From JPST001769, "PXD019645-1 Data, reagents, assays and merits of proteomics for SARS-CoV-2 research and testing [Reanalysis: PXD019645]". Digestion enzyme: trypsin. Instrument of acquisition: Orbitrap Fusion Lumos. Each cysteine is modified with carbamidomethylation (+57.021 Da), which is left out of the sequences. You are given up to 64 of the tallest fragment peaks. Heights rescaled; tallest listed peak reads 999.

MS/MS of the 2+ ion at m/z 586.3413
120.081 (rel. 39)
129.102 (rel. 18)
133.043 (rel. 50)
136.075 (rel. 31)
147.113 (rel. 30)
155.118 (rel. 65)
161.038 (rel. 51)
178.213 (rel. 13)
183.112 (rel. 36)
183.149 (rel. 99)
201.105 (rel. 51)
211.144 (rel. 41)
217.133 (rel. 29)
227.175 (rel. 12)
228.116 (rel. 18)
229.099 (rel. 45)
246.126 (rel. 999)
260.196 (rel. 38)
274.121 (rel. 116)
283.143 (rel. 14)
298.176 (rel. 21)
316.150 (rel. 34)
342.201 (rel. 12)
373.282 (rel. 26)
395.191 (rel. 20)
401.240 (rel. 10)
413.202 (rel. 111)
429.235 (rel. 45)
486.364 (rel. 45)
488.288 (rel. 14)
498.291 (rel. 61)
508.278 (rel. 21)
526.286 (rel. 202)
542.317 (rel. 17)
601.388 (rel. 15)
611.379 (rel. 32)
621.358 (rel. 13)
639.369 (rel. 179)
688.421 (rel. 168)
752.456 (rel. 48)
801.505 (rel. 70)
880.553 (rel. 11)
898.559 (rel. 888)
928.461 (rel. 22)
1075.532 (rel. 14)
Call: CIPISDLILK
Conf.: high
Chemical formula: C53H94N12O15S | Calculated monoisotopic mass: 1170.6682 Da | Mass error: -0.2 ppm | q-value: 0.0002 | Precursor neutral mass: 1170.668 Da
Ions assigned:
y1-H2O: 129.10
a1: 133.04
y1: 147.11
internal IP-CO: 183.15
internal IP: 211.14
internal LI: 227.18
a2: 246.13
y2: 260.20
b2: 274.12
internal PIS: 298.18
internal ISD: 316.15
internal DLI: 342.20
y3: 373.28
internal PISD: 413.20
internal ISDL: 429.24
y4: 486.36
internal PISDL: 526.29
y5: 601.39
internal PISDLI: 639.37
y6: 688.42
y7: 801.51
y8-H2O: 880.55
y8: 898.56